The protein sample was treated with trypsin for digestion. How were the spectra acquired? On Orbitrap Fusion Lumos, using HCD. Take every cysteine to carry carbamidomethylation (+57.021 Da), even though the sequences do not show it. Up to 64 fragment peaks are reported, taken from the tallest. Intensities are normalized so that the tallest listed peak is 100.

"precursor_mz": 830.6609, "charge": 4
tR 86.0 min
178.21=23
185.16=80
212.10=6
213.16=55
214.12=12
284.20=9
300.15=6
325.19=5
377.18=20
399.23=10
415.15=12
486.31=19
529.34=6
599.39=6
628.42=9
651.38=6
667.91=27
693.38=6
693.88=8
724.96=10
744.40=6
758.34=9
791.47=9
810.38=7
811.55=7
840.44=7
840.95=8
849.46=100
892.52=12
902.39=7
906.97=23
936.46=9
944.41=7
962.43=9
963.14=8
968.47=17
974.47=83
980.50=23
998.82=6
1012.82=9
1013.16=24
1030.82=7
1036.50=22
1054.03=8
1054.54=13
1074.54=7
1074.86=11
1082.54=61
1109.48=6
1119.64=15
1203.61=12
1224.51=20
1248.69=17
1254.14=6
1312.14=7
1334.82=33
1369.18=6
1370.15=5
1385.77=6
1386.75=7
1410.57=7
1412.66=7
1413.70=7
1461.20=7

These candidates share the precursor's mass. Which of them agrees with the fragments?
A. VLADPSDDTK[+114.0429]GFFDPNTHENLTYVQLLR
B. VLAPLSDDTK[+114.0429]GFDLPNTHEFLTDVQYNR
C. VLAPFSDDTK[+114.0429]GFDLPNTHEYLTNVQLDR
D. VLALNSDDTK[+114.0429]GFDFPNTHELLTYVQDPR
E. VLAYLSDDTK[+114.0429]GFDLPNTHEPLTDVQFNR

It's A: VLADPSDDTK[+114.0429]GFFDPNTHENLTYVQLLR.

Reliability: secure, 99%
Peak identities: a(2) 185.16 | internal PN 212.10 | b(2) 213.16 | b(3) 284.20 | internal LAD 300.15 | b(4) 399.23 | internal DPSD 415.15 | y(4) 529.34 | y(5) 628.42 | y(11)^2 693.38 | internal PSDDTK[+114.0429] 758.34 | y(6) 791.47 | y(14)-H2O^2 840.44 | y(14)-NH3^2 840.95 | y(14)^2 849.46 | y(7) 892.52 | y(15)^2 906.97 | y(24)^3 974.47 | y(16)^2 980.50 | y(25)^3 1012.82 | y(25)^3 M+1 1013.16 | y(26)^3 1036.50 | y(17)^2 1054.03 | y(18)^2 1082.54 | y(9) 1119.64 | y(19)^2 1203.61 | y(10) 1248.69 | y(20)^2 1254.14 | y(22)^2 1369.18 | y(11) 1385.77 | y(23)^2 1412.66 | y(24)^2 1461.20